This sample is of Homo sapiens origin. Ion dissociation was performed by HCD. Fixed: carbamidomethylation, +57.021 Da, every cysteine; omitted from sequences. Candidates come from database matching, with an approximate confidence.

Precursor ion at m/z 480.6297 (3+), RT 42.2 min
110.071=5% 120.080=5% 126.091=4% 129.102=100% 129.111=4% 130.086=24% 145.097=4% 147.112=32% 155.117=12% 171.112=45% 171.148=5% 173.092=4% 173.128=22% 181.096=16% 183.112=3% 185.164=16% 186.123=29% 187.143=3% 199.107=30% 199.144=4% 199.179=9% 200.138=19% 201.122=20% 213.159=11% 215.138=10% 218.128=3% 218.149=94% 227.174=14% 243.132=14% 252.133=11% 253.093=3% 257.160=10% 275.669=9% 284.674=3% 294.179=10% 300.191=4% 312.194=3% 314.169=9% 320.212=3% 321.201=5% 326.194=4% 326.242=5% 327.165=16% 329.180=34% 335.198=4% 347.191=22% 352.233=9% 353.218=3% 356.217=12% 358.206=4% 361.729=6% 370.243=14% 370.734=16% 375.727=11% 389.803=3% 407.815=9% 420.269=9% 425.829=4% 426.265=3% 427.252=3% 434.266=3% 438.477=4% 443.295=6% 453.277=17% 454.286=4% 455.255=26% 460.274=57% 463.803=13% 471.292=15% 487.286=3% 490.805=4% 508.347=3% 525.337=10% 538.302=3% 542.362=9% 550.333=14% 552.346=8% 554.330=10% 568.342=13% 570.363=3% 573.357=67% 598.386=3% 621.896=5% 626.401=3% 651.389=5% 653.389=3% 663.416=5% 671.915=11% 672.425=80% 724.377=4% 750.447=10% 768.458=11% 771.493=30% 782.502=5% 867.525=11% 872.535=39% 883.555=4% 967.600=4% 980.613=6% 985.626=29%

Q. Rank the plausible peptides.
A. PTAGKLTVVILEAK (0.99)

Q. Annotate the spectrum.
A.
147.112: y1
218.149: y2
347.191: y3
460.274: y4
573.357: y5
672.425: y6
771.493: y7
872.535: y8
985.626: y9
671.915: y13²⁺
199.107: b2
327.165: b4
455.255: b5
568.342: b6
284.674: b6²⁺
335.198: b7²⁺
768.458: b8
867.525: b9
434.266: b9²⁺
980.613: b10
490.805: b10²⁺
129.102: y1-H2O
130.086: y1-NH3
200.138: y2-H2O
201.122: y2-NH3
329.180: y3-H2O
181.096: b2-H2O
252.133: b3-H2O
550.333: b6-H2O
275.669: b6-H2O²⁺
326.194: b7-H2O²⁺
750.447: b8-H2O
375.727: b8-H2O²⁺
171.112: a2
145.097: internal TA-CO
171.148: internal VV-CO
173.092: internal TA
185.164: internal VI-CO
186.123: internal GK
187.143: internal LT-CO
199.144: internal VV
199.179: internal IL-CO
213.159: internal VI
215.138: internal LT
227.174: internal IL
243.132: internal LE
257.160: internal AGK
300.191: internal TVV
314.169: internal LEA
326.242: internal VIL
356.217: internal ILE
358.206: internal TAGK
370.243: internal AGKL
427.252: internal ILEA

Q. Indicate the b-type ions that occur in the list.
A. b2, b4, b5, b6, b7, b8, b9 and b10.

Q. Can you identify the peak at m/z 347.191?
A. The ion y3 gives the peak at m/z 347.191; it corresponds to the last 3 residues (EAK), charge 1+.